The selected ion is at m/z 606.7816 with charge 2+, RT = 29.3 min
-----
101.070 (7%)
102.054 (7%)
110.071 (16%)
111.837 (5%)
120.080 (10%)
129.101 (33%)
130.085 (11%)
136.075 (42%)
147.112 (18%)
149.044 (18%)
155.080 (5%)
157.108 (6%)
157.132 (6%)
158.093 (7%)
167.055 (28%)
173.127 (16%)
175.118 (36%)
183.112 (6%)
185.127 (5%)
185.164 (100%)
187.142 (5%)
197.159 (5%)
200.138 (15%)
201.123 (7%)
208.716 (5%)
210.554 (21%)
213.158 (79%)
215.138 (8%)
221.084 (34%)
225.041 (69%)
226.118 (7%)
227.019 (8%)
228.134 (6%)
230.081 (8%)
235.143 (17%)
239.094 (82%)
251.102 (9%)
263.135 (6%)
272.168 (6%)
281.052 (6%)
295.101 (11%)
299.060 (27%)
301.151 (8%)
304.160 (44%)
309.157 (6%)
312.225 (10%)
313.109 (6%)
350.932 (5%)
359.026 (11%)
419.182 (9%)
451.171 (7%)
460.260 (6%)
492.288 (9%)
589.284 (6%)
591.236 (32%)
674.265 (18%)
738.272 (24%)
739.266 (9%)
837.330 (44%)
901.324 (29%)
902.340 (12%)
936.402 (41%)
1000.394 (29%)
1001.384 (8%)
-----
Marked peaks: 175.12 (y(1)+ +R) | 304.16 (y(2)+ +E) | 419.18 (y(3)+ +D) | 591.24 (y(5)+ +GD) | 738.27 (y(6)+ +M(ox)) | 901.32 (y(7)+ +Y) | 451.17 (y(7)++) | 1000.39 (y(8)+ +V) | 213.16 (b(2)+ +LV) | 312.23 (b(3)+ +V) | 157.11 (y(1)-H2O+) | 158.09 (y(1)-NH3+) | 674.27 (y(6)-CH4SO+) | 837.33 (y(7)-CH4SO+) | 936.40 (y(8)-CH4SO+) | 185.16 (a(2)+) | 102.05 (imm(E)) | 136.08 (imm(Y))
Best hit: LVVYM(ox)GDDER
Confidence in the match: confident
Could also be: nothing close
Calculated mass: 1211.5492 Da
Mass error: -0.5 ppm
Explained intensity: 47%
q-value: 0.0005
Observed mass: 1211.549 Da
Stretches of unproven order: L1-V2, G6-D7

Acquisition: enzyme=trypsin. Instrument | Q Exactive HF-X.